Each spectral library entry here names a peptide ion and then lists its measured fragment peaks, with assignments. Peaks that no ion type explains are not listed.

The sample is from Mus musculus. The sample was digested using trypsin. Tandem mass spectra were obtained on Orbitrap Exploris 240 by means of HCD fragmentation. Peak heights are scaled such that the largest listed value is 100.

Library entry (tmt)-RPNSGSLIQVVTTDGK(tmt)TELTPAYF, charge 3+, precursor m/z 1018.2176
- Mz 120.079 Int 6 = imm F
- Mz 136.074 Int 50 = imm Y
- Mz 141.100 Int 13 = internal PA-CO
- Mz 169.095 Int 30 = internal PA
- Mz 230.167 Int 10 = whole tag
- Mz 270.140 Int 7 = internal TPA
- Mz 329.145 Int 21 = y2
- Mz 332.155 Int 11 = internal PAY
- Mz 386.265 Int 7 = b1
- Mz 414.723 Int 5 = b6++
- Mz 471.265 Int 19 = b7++
- Mz 497.232 Int 9 = y4
- Mz 527.806 Int 27 = b8++
- Mz 591.834 Int 100 = b9++
- Mz 641.368 Int 40 = b10++
- Mz 645.367 Int 10 = internal GK(tmt)TE
- Mz 690.900 Int 16 = b11++
- Mz 732.412 Int 5 = b12-H2O++
- Mz 732.920 Int 5 = b12-H2O++ isotope
- Mz 828.437 Int 5 = b6
- Mz 913.527 Int 10 = a7
- Mz 941.521 Int 14 = b7
- Mz 1026.610 Int 13 = a8
- Mz 1054.604 Int 21 = b8
- Mz 1154.667 Int 7 = a9
- Mz 1171.637 Int 9 = b18++
- Mz 1172.139 Int 17 = b18++ isotope
- Mz 1176.613 Int 5 = y20-NH3++
- Mz 1182.659 Int 19 = b9
- Mz 1228.177 Int 6 = b19++
- Mz 1253.732 Int 13 = a10
- Mz 1264.703 Int 5 = b10-NH3
- Mz 1269.697 Int 5 = b20-H2O++
- Mz 1281.726 Int 8 = b10
- Mz 1697.908 Int 15 = b14
Conf.: 99%

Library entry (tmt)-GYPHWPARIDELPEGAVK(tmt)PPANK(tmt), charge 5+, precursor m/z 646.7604
- Mz 110.070 Int 35 = imm H
- Mz 136.074 Int 11 = imm Y
- Mz 159.089 Int 62 = imm W
- Mz 199.104 Int 10 = internal PE-CO
- Mz 227.099 Int 12 = internal PE
- Mz 230.167 Int 71 = whole tag
- Mz 284.120 Int 9 = internal PEG
- Mz 287.187 Int 8 = b1
- Mz 329.703 Int 9 = y4++
- Mz 342.682 Int 28 = b4++
- Mz 376.270 Int 16 = y1
- Mz 378.229 Int 24 = y5++
- Mz 422.253 Int 12 = a2
- Mz 435.721 Int 12 = b5++
- Mz 450.248 Int 83 = b2
- Mz 457.326 Int 6 = internal VK(tmt)
- Mz 490.311 Int 15 = y2
- Mz 547.299 Int 17 = b3
- Mz 553.301 Int 17 = internal PARID
- Mz 556.855 Int 30 = y6++
- Mz 561.347 Int 14 = y3
- Mz 585.383 Int 22 = internal GAVK(tmt)
- Mz 606.388 Int 10 = y7++
- Mz 641.906 Int 7 = y8++
- Mz 656.362 Int 16 = a4
- Mz 658.399 Int 41 = y4
- Mz 670.416 Int 43 = y9++
- Mz 682.340 Int 22 = internal PARIDE
- Mz 684.355 Int 57 = b4
- Mz 711.865 Int 38 = b10++
- Mz 712.367 Int 46 = b10++ isotope
- Mz 734.935 Int 20 = y10++
- Mz 755.448 Int 100 = y5
- Mz 776.385 Int 62 = b11++
- Mz 783.461 Int 25 = y11++
- Mz 783.963 Int 27 = y11++ isotope
- Mz 787.448 Int 19 = y18+++
- Mz 787.782 Int 33 = y18+++ isotope
- Mz 811.475 Int 15 = internal PEGAVK(tmt)
- Mz 832.927 Int 23 = b12++
- Mz 833.428 Int 29 = b12++ isotope
- Mz 842.435 Int 7 = a5
- Mz 870.431 Int 9 = b5
Conf.: 99%